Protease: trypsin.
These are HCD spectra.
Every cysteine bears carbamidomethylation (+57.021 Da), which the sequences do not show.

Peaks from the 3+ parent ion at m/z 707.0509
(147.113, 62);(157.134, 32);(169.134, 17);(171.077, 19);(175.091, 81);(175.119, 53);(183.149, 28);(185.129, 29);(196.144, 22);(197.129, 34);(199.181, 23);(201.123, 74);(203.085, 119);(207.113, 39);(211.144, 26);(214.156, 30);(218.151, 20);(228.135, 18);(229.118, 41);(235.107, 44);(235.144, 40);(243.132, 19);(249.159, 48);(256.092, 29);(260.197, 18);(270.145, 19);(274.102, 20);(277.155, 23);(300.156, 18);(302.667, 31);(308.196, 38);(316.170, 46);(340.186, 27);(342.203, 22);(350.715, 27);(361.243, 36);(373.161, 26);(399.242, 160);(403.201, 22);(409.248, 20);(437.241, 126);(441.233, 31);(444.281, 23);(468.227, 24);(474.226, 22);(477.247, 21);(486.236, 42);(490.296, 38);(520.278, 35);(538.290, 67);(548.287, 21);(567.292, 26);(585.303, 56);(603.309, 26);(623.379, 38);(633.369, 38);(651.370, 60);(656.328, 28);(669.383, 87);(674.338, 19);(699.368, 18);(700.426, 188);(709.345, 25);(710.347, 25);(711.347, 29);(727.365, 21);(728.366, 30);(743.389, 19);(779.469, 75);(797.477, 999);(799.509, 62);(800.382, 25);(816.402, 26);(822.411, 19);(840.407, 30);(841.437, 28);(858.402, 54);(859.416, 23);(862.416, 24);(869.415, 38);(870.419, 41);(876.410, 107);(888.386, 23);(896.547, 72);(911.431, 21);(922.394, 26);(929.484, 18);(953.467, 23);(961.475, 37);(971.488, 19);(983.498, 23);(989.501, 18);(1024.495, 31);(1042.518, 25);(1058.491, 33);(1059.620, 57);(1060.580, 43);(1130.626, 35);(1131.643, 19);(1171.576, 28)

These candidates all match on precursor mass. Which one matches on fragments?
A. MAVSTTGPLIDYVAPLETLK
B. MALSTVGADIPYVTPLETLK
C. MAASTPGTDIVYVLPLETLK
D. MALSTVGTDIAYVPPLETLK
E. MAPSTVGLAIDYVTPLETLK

Answer D: MALSTVGTDIAYVPPLETLK.

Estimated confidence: near certain, 99%
Fragment ions: {"y7": 797.477, "y6": 700.426, "y7++": 399.242, "int(PPLE)": 437.241, "b2": 203.085, "b9": 876.410, "a2": 175.091, "y7-H2O": 779.469, "int(LS)": 201.123, "y8": 896.547, "int(PPLET)": 538.290, "y1": 147.113, "int(PPLETL)": 651.370, "y9": 1059.620, "b6-H2O": 585.303, "b9-H2O": 858.402, "b3": 316.170, "int(AY)": 235.107, "b5-H2O": 486.236, "int(DI)": 229.118, "int(AY-CO)": 207.113, "y4": 490.296, "int(PPL)": 308.196, "y3": 361.243, "y10": 1130.626, "int(VP)": 197.129, "int(AL-CO)": 157.134, "int(PLET)": 441.233, "int(GTD-H2O)": 256.092, "int(AL)": 185.129, "int(PL-CO)": 183.149, "int(PLE)": 340.186, "y6++": 350.715, "int(PL)": 211.144, "b6": 603.309, "b11-H2O": 1042.518, "b4": 403.201, "y6-NH3++": 342.203, "int(GTD)": 274.102, "b8-H2O": 743.389, "b10-H2O": 971.488, "int(LE)": 243.132, "b10": 989.501, "y2": 260.197, "int(DIA)": 300.156, "int(VP-CO)": 169.134}
Probable second peptide in the scan: IYCPTDTAVLLASYACVAK, charge 3, m/z 706.02; its peaks: y2 218.151, b2 277.155, y4 477.247, y5 548.287, y6 711.347, y8 869.415, b8 922.394